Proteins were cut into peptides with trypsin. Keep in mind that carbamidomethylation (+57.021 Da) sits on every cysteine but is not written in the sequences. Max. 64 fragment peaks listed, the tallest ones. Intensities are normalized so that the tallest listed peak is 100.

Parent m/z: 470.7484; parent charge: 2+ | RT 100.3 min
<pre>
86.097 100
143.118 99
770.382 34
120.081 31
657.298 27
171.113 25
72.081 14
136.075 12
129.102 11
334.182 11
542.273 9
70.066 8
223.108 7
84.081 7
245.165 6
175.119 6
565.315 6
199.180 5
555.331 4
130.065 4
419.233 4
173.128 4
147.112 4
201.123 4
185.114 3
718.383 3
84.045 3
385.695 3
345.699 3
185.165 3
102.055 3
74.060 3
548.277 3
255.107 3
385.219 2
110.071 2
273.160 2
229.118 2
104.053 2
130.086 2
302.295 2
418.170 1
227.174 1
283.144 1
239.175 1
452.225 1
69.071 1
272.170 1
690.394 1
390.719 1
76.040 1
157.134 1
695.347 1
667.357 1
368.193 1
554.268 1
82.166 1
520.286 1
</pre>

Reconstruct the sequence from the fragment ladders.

Converting the precursor at m/z 470.7484 (2+) to neutral mass gives 939.482 Da.

We read the y series from the C-terminus, starting from water plus a proton (19.018):
y1 76.040: +57.022 = G
y2 223.108: +147.068 = F
y4 542.273: +319.165 = a gap consistent with R + Y
y5 657.298: +115.025 = D
y6 770.382: +113.084 = L/I
From the last y ion up to MH+: 170.11 = a gap consistent with A + V, or G + L/I

b-ion series, N-terminus onward, starting at 1.007 (a proton):
b2 171.113: +170.106 = a gap consistent with A + V, or G + L/I
b(n) 555.331: +384.218 = an open gap
b(n) 718.383: +163.052 = Y
Spacing between the final b ion and MH+ minus water: 204.10 = a gap consistent with F + G

Across the two ladders, b 555.331 to the complement of y 542.273: 156.11 = R

The steps fix <gap 170.106>LDRYFG, where a mass stands for residues that they leave open. L is written for L/I.

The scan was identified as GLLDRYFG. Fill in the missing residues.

GL weighs 170.106, for the gap of 170.106.
Total: 939.481 Da calculated, 939.482 Da from the precursor.

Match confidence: confident, 99%
Peaks accounted for: immonium L/I at 86.097, a2 at 143.118, y6 at 770.382, immonium F at 120.081, y5 at 657.298, b2 at 171.113, immonium Y at 136.075, y4 at 542.273, y2 at 223.108, int. LL-28 at 199.180, b5 at 555.331, int. LD-28 at 201.123, b6 at 718.383, y6^2 at 385.695, int. LDR at 385.219, int. LD at 229.118, int. LL at 227.174, a6 at 690.394, y1 at 76.040